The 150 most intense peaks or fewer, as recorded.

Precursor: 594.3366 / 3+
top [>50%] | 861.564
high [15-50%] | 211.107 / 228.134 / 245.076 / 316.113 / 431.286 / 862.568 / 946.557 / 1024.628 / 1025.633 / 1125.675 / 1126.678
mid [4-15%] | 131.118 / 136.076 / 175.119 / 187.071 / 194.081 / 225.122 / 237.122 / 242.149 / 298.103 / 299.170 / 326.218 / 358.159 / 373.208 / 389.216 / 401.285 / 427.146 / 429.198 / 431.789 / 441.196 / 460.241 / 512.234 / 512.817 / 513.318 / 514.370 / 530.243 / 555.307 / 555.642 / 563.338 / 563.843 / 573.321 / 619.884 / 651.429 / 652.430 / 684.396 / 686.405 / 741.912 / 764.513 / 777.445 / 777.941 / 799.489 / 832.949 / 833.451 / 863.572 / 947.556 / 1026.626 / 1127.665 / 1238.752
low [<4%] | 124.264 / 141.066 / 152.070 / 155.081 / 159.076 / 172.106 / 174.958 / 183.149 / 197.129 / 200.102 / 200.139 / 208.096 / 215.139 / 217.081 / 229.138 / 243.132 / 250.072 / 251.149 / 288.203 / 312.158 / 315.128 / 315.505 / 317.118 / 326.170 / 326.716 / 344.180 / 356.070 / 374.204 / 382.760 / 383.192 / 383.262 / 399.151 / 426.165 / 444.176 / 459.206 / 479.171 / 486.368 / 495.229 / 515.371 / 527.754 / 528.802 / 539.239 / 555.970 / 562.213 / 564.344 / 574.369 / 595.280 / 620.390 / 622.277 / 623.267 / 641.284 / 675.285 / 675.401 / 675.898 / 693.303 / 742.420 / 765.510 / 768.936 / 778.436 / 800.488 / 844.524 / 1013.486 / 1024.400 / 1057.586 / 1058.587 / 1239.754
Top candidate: VQADELTYPLHIIIR (99%)
Cleavages seen: 12 of 14
Protein match: Metal-dependent carboxypeptidase (BATR1942_08895, A0ABN3ZD92)
Position in protein: 349-363
Organism: Bacillus atrophaeus
Order not shown by the fragments: V1-Q2, D4-E5
Assignments:
ion	m/z
Y immonium	136.076
int. AD-CO	159.076
int. QA-CO	172.106
y1	175.119
int. AD	187.071
int. LT-H2O	197.129
int. QA	200.102
a2	200.139
b2-NH3	211.107
int. LT	215.139
int. DE-CO	217.081
int. EL-H2O	225.122
b2	228.134
b2 isotope	229.138
int. EL	243.132
int. DE	245.076
int. LH	251.149
y2	288.203
int. ADE-H2O	298.103
b3	299.170
int. QAD	315.128
int. ADE	316.113
int. ADE isotope	317.118
int. ELT-H2O	326.170
y5^2+	326.218
y5^2+ isotope	326.716
int. ELT	344.180
int. DEL	358.159
int. YPL	374.204
y6^2+	382.760
y6^2+ isotope	383.262
y3	401.285
int. ADEL	429.198
y7^2+	431.286
y7^2+ isotope	431.789
int. DELT	459.206
y8^2+	512.817
y8^2+ isotope	513.318
y4	514.370
y4 isotope	515.371
y9^2+	563.338
y9^2+ isotope	563.843
y9^2+ 2nd isotope	564.344
int. PLHII	574.369
y10^2+	619.884
y10^2+ isotope	620.390
y5	651.429
y5 isotope	652.430
y11-H2O^2+	675.401
y11-H2O^2+ isotope	675.898
y12^2+	741.912
y12^2+ isotope	742.420
y6	764.513
y14-NH3^2+	832.949
y14-NH3^2+ isotope	833.451
y7	861.564
y7 isotope	862.568
y7 2nd isotope	863.572
y8	1024.628
y8 isotope	1025.633
y9	1125.675
y9 isotope	1126.678
y10	1238.752
y10 isotope	1239.754

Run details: The origin of the sample is Bacillus atrophaeus ATCC 9372. Digestion protease: trypsin. Note that the instrument was Q Exactive HF.